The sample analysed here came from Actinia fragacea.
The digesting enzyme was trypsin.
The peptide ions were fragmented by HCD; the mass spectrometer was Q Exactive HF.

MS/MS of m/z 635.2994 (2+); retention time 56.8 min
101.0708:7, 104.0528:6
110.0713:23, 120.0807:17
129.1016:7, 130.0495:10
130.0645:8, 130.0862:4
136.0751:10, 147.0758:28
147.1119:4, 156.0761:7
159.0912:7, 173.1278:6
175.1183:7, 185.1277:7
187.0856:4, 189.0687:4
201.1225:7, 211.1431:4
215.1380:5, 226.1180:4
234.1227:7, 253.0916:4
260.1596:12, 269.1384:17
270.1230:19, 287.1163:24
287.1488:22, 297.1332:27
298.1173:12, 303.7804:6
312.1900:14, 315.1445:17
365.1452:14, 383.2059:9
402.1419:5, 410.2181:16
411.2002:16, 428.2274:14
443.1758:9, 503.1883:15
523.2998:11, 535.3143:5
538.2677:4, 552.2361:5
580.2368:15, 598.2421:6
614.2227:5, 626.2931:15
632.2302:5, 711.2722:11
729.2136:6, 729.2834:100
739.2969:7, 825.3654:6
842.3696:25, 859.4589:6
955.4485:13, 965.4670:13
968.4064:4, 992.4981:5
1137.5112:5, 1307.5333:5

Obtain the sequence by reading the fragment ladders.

For precursor m/z 635.2994 and charge 2+: neutral mass 1268.584 Da.

y series, read from the C-terminus, starting from water plus a proton (19.018):
y2 287.1163: +268.0985 = maybe H + M; order not shown
y3 402.1419: +115.0256 = D
y4 503.1883: +101.0464 = T
y5 632.2302: +129.0419 = E
y6 729.2834: +97.0532 = P
y7 842.3696: +113.0862 = L/I
y8 955.4485: +113.0789 = L/I
Whole peptide (MH+) minus the last y ion: 314.14 = maybe Q + W; order not shown

b series from the N-terminal end, starting value H+ (1.007):
b2 315.1445: +314.1372 = maybe Q + W; order not shown
b3 428.2274: +113.0829 = L/I

The steps fix [314.1372]LLPETD[268.0985], where a mass stands for residues that they leave open. L = Leu or Ile.

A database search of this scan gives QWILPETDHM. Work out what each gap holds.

Gap 314.1372 -> QW (314.138)
Gap 268.0985 -> HM (268.099)
Whole peptide: calculated 1268.586 Da, measured 1268.584.

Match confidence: near certain
Assigned peaks:
ion	m/z
y2+ +HM	287.12
y3+ +D	402.14
y4+ +T	503.19
y5+ +E	632.23
y6+ +P	729.28
y6++	365.15
y7+ +L	842.37
y8+ +I	955.45
b2+ +QW	315.14
b3+ +I	428.23
y5-H2O+	614.22
y6-H2O+	711.27
b2-H2O+	297.13
b2-NH3+	298.12
b3-H2O+	410.22
b3-NH3+	411.20
b4-H2O+	523.30
b8-H2O+	965.47
a1+	101.07
a2+	287.15
precursor-H2O++	626.29
LP internal	211.14
DH internal	253.09
PETD internal	443.18
PETDH internal	580.24
Imm-M	104.05
Imm-H	110.07
Imm-W	159.09